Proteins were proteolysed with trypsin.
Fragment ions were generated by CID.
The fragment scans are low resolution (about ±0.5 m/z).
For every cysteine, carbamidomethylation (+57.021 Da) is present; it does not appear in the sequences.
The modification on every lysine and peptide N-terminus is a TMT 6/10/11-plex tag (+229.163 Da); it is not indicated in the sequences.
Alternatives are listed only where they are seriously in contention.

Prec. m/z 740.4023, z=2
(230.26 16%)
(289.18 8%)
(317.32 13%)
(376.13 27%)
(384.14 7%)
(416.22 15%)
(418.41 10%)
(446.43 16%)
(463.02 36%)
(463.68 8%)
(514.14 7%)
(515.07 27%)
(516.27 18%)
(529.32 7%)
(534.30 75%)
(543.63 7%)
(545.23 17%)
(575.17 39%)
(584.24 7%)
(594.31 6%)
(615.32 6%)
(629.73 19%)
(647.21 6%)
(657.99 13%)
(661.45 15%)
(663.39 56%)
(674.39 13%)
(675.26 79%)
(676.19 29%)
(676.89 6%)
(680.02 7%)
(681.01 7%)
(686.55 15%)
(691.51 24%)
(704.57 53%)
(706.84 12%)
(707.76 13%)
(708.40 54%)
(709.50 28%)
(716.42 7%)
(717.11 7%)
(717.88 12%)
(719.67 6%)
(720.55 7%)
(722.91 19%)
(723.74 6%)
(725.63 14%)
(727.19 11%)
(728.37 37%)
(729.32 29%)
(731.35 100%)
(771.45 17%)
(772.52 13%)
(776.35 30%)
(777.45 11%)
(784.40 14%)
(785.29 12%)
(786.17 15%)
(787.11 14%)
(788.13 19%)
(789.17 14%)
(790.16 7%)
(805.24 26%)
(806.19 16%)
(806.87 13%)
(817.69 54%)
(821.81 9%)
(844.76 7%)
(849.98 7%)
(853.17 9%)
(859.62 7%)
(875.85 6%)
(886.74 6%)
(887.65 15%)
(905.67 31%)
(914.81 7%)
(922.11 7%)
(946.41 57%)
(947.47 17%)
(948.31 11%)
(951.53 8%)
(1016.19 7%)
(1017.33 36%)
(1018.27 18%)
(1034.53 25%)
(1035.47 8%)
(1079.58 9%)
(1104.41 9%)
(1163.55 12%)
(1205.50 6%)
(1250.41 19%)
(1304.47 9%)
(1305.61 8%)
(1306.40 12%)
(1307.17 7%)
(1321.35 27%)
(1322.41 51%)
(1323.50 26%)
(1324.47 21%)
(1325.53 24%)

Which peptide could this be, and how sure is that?
SEEELEASK - secure

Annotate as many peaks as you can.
{"p-H2O++": 731.35, "y(3)": 534.30, "b(6)": 946.41, "y(4)": 663.39, "b(3)": 575.17, "y(2)": 463.02, "b(7)": 1017.33, "y(6)": 905.67, "y(5)": 776.35, "y(1)": 376.13, "y(7)": 1034.53, "b(7) 13C": 1018.27, "b(6) 13C": 947.47, "b(1)": 317.32, "y(8)": 1163.55, "y(5) 13C": 777.45, "b(8)": 1104.41, "a(1)": 289.18, "y(7) 13C": 1035.47}

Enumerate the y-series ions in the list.
y1, y2, y3, y4, y5, y6, y7 and y8.

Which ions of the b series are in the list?
b1, b3, b6, b7 and b8.

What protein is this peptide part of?
[F-actin]-monooxygenase MICAL3 (MICAL3, Q7RTP6, Homo sapiens), residues 977 to 985; the same sequence is also encoded elsewhere (other genes: 1).